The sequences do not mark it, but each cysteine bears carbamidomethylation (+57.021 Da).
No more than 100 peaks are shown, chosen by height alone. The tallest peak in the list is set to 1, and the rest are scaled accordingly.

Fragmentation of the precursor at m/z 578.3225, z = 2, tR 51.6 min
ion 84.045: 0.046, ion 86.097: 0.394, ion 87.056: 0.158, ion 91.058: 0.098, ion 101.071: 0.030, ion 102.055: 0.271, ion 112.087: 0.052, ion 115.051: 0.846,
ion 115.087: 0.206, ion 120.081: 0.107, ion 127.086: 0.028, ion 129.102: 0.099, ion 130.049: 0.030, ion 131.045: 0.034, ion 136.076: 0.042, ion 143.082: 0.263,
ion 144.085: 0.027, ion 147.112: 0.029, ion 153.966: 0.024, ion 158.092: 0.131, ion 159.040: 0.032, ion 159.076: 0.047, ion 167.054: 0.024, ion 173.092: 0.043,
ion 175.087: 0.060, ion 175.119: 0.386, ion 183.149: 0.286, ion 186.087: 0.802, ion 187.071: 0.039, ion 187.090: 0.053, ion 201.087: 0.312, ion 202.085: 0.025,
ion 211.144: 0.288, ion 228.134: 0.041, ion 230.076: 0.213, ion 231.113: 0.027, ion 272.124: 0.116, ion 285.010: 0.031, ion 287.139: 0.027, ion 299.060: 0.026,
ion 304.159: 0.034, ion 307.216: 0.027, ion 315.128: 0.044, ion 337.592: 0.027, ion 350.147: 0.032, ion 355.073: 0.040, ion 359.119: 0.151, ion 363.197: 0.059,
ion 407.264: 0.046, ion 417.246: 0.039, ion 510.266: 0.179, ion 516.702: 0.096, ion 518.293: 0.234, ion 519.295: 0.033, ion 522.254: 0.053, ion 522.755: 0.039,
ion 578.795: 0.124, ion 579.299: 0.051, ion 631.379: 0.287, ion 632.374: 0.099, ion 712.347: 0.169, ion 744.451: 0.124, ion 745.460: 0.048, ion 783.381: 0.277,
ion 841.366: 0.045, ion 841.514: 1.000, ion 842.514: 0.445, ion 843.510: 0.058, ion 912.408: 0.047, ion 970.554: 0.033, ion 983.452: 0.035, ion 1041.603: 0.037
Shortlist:
* [+43.0058]-AAEPLLTLER	99%
Molecular formula: C50H86N14O17
Theoretical neutral mass: 1154.6295 Da
Error: +0.8 ppm
Matched intensity: 66%
From protein: Ribosome quality control complex subunit NEMF (NEMF, O60524)
Protein positions: 160-169
Interpreted peaks:
* 175.119 = y1
* 304.159 = y2
* 417.246 = y3
* 518.293 = y4
* 631.379 = y5
* 744.451 = y6
* 841.514 = y7
* 970.554 = y8
* 1041.603 = y9
* 115.051 = b1
* 186.087 = b2
* 315.128 = b3
* 87.056 = a1
* 158.092 = a2
* 287.139 = a3
* 173.092 = internal AE-CO
* 183.149 = internal PL-CO
* 201.087 = internal AE
* 211.144 = internal PL
* 84.045 = imm. E-H2O
* 86.097 = imm. L/I
* 102.055 = imm. E
* 112.087 = imm. R-NH3
* 187.090 = b2 isotope
* 519.295 = y4 isotope
* 745.460 = y6 isotope
* 842.514 = y7 isotope
* 843.510 = y7 2nd isotope

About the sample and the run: The sample derives from Homo sapiens. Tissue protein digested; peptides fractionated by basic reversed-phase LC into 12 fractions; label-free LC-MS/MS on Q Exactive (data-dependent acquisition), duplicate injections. Recorded for this sample: material: lung tissue; clinical group: lung squamous cell carcinoma tumor; method: label-free LC-MS/MS, Q Exactive, basic reversed-phase fractionation; fraction: bRPLC fraction 10. The proteins had been digested by trypsin. Fragmentation: HCD.